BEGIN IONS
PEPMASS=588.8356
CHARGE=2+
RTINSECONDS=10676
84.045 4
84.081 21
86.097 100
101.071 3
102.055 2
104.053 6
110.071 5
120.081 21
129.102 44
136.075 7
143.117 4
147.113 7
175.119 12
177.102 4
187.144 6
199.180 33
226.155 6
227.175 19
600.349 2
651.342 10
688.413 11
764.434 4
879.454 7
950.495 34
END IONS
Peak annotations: 175.119 = y1+ +R | 651.342 = y5+ | 764.434 = y6+ +I | 879.454 = y7+ +D | 950.495 = y8+ +A | 227.175 = b2+ +LL | 199.180 = a2+ | 84.045 = immonium E-H2O | 86.097 = immonium L/I | 102.055 = immonium E | 136.075 = immonium Y
Proposed sequence: LLADIYELAR
Posterior probability: 99%
Modifications: none
Elemental formula: C54H89N13O16
Calculated monoisotopic mass: 1175.6550 Da
Mass error: +1.4 ppm
Bond coverage: 5 of 9
Source protein: Purine nucleoside phosphorylase (yfiH, Q88Q72)
Measured neutral mass: 1175.657 Da

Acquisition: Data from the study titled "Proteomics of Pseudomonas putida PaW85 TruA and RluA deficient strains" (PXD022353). The sample material stems from Pseudomonas putida KT2440. Conditions of this sample: strain: PaW85 (KT2440 isogenic); material: whole cells; genotype: truA deletion; medium: M9 glucose + casamino acids; time: mid-log phase. enzyme=trypsin. Measured on LTQ Orbitrap XL.